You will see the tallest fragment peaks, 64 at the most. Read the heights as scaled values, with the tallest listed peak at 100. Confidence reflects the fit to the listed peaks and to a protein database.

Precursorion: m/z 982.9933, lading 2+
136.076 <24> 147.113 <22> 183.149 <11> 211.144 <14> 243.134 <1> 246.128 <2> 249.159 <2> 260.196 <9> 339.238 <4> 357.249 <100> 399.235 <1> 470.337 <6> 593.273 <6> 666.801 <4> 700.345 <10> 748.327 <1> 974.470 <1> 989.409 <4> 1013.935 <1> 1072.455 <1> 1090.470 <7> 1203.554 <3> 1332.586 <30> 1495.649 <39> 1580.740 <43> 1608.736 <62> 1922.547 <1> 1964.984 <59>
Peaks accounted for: 136.076 -> immonium Y; 147.113 -> y1; 183.149 -> internal IP-28; 211.144 -> internal IP; 243.134 -> internal LE; 260.196 -> y2; 339.238 -> y3-18; 357.249 -> y3; 399.235 -> b3; 470.337 -> y4; 593.273 -> b9-18^2; 666.801 -> b10^2; 700.345 -> b5; 748.327 -> b11^2; 974.470 -> prec-17^2; 989.409 -> b7; 1072.455 -> b8-18; 1090.470 -> b8; 1203.554 -> b9; 1332.586 -> b10; 1495.649 -> b11; 1580.740 -> a12; 1608.736 -> b12; 1964.984 -> prec
Sequence: RLEWDC[Carbamidomethyl]ETIEYIPLK
Assignment confidence: high
Modifications: carbamidomethylation on C6
Error: +0.4 ppm
Explained intensity: 99%
Taxon: Nitrososphaera viennensis

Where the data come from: The sample material stems from Nitrososphaera viennensis EN76. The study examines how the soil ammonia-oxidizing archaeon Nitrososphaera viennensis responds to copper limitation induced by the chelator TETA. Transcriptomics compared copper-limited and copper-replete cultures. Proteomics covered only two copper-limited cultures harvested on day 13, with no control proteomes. Experimental condition: strain: EN76; material: cells; treatment: copper limitation (TETA chelator); time: 13 days; extract: TRIzol protein extract. The digestion used trypsin. What were the spectra measured on? Q Exactive Plus. These are deconvoluted peaks, so an ion of higher charge, the precursor included, can appear at its 1+ m/z.